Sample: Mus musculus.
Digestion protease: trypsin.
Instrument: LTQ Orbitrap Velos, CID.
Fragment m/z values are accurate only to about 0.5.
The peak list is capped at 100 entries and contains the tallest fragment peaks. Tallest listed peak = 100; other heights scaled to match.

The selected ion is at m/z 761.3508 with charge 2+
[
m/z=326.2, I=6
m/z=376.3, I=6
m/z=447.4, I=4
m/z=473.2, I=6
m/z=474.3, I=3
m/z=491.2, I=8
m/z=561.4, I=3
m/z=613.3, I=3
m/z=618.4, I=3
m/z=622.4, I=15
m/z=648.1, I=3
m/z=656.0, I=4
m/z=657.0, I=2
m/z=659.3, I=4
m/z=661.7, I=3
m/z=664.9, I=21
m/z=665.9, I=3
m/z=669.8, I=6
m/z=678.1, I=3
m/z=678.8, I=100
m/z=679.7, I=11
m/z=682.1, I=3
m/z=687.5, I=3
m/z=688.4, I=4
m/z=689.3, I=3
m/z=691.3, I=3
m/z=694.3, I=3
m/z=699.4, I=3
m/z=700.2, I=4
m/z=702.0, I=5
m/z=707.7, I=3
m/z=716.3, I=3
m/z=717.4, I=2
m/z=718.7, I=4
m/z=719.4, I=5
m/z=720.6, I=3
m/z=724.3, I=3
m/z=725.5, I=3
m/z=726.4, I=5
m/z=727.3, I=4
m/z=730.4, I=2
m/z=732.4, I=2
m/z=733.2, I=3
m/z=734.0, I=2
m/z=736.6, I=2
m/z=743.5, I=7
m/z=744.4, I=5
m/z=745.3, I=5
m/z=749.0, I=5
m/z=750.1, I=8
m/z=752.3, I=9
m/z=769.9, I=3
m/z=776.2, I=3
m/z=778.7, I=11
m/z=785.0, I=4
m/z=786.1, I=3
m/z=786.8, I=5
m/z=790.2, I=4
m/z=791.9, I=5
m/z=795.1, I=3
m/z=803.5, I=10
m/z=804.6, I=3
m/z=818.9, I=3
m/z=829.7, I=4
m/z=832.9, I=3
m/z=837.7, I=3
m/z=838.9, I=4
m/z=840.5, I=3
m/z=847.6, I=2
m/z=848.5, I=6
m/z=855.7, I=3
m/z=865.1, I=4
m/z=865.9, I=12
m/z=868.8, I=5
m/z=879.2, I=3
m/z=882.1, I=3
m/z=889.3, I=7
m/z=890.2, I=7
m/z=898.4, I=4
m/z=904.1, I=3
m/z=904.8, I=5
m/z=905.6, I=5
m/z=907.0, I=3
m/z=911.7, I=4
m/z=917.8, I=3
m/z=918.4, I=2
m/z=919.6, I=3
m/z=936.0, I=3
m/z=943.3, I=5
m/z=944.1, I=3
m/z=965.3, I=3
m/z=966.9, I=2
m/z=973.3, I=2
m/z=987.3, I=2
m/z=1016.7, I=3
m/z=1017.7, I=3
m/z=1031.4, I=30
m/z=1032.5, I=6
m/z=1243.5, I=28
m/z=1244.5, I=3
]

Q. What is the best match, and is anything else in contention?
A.
1. [+229.1629]-QDWGSC[+125.0477]PDIF (prob. 99%)

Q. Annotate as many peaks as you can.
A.
- b6, 1031.4
- b8, 1243.5
- b5, 803.5
- prec-H2O^2, 752.3
- y4, 491.2
- b6 13C, 1032.5
- a4, 688.4
- b3, 659.3
- b8 13C, 1244.5
- b4, 716.3
- b5 13C, 804.6
- b4-NH3, 699.4

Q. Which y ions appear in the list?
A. y4.

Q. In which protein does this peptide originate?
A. Oxysterol-binding protein 1 (Osbp, Q3B7Z2), residues 796 to 805.

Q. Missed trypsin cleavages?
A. Zero.